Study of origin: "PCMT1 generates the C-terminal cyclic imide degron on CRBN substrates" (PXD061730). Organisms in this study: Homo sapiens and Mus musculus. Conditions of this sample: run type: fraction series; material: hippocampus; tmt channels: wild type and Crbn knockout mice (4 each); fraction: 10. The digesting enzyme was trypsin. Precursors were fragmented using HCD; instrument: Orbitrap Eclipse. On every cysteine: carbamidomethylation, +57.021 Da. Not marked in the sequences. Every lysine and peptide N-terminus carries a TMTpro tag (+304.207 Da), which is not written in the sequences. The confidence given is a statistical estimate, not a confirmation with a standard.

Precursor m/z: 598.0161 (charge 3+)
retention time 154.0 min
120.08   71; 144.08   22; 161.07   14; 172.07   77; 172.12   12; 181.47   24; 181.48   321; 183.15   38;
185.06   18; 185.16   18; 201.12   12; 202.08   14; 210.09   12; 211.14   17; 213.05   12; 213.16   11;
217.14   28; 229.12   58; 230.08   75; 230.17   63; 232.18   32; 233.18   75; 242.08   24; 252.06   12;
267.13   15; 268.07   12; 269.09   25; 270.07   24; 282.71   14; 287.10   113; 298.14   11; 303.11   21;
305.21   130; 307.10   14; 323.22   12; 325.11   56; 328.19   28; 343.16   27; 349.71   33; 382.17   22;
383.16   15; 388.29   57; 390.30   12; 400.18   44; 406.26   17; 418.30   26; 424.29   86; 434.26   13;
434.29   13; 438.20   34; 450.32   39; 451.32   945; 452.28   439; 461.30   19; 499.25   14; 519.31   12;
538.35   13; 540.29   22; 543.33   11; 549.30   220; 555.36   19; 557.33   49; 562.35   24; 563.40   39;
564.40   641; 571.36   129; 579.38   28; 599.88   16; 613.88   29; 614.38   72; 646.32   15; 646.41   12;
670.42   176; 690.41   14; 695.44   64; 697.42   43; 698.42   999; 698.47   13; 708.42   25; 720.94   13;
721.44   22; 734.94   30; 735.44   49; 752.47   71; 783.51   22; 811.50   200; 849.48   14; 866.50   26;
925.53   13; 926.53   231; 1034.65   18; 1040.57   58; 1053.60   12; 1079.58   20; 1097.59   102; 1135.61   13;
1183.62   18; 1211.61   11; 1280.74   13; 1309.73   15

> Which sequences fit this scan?
FFVLDNGMLK (99%)

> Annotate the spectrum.
mz,ion
120.08,imm. F
144.08,int NG-CO
172.07,int NG
185.16,int VL-CO
201.12,int LD-CO
202.08,int DN-CO
213.16,int VL
229.12,int LD
230.08,int DN
282.71,y2^2+
287.10,int DNG
303.11,int NGM
305.21,tag ion
328.19,int VLD
343.16,int LDN
400.18,int LDNG
424.29,a1
434.29,y1-NH3
451.32,y1
452.28,b1
564.40,y2
571.36,a2
670.42,a3
695.44,y3
698.42,b3
735.44,y4-NH3
752.47,y4
783.51,a4
811.50,b4
849.48,y5-NH3
866.50,y5
926.53,b5
1040.57,b6
1079.58,b7-H2O
1097.59,b7
1211.61,b8-NH3

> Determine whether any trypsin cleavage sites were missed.
Zero missed sites.